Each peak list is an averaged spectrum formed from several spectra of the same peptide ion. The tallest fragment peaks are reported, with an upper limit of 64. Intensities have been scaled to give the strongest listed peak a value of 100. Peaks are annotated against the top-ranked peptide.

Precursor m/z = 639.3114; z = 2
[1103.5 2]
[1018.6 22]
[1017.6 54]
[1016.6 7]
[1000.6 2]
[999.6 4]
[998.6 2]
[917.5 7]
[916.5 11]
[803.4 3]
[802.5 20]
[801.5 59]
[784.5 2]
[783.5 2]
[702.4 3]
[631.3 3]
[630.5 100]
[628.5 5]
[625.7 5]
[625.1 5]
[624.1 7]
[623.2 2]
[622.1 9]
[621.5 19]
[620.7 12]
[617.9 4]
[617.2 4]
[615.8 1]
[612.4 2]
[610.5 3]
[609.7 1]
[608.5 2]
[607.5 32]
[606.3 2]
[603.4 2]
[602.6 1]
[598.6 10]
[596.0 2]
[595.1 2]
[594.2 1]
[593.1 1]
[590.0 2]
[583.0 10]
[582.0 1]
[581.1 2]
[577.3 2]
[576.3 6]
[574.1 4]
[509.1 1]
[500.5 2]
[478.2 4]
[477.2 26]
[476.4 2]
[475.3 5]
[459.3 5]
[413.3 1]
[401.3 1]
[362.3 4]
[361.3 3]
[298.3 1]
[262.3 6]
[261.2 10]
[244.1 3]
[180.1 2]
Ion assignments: precursor-H2O 2+ = 630.5, y7 = 801.5, y9 = 1017.6, b4 = 477.2, y9 13C = 1018.6, y7 13C = 802.5, y8 = 916.5, b2 = 261.2, y10 2+ = 583.0, b9 = 1016.6, b8 = 917.5, y5 = 576.3, b4-H2O = 459.3, y4 = 475.3, b4 13C = 478.2, b3 = 362.3, b7 = 803.4, b6 = 702.4, y3 = 361.3, y4 13C = 476.4, y5 13C = 577.3
Leading candidate: IM(+15.99)TDPQTNVSR
Probability correct: 99%
Molecular formula: C51H88N16O20S
Bonds covered: 8 of 10
Stretches of unproven order: P5-Q6, S10-R11

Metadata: Origin (species): Schizosaccharomyces pombe. MS/MS fragmentation: CID. MS2 resolution: low (0.5 m/z tolerance).